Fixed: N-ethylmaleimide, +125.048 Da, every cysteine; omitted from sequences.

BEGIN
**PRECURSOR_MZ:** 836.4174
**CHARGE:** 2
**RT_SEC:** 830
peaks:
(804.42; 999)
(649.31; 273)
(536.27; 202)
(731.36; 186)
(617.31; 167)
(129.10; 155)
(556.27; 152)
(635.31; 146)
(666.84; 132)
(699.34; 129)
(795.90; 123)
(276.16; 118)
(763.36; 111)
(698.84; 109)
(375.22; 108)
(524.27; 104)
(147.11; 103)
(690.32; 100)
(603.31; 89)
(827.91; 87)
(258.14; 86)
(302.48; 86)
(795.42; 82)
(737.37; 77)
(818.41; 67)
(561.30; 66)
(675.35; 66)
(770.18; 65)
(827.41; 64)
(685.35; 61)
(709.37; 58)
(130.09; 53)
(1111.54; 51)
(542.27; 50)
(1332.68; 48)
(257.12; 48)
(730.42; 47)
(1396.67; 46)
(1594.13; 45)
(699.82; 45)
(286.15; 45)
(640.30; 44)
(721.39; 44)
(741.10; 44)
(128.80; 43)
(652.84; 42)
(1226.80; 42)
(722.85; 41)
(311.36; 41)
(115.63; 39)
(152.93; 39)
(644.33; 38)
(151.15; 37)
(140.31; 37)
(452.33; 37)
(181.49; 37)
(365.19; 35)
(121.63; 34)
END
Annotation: {"y1": 147.11, "y2": 276.16, "y3": 375.22, "y4": 561.30, "y5": 675.35, "b6": 737.37, "b9": 1111.54, "b9^2+": 556.27, "b10^2+": 649.31, "b11": 1396.67, "b11^2+": 698.84, "b12^2+": 763.36, "y1-H2O": 129.10, "y1-NH3": 130.09, "y2-H2O": 258.14, "b10-H2O^2+": 640.30, "b11-CH4SO": 1332.68, "a6": 709.37, "parent-CH4SO^2+": 804.42, "parent-H2O^2+": 827.41, "parent-NH3^2+": 827.91, "b11^2+ isotope": 699.34}
Top hit: RKEGEHM(+15.99)INWVEK
Chance of being right: 99%
Mods: oxidation on M7 | Chemical formula: C72H114N22O22S | Mass error: +0.2 ppm | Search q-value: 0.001 | Observed mass: 1670.820 Da

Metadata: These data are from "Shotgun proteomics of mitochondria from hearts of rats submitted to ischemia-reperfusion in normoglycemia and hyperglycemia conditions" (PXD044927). Sample source (organism): Rattus norvegicus. Sample details: material: cardiac mitochondria; treatment: ex vivo ischemia-reperfusion; medium: hyperglycemic Krebs-Henseleit buffer. The protein sample was treated with trypsin for digestion. Instrument: Q Exactive HF.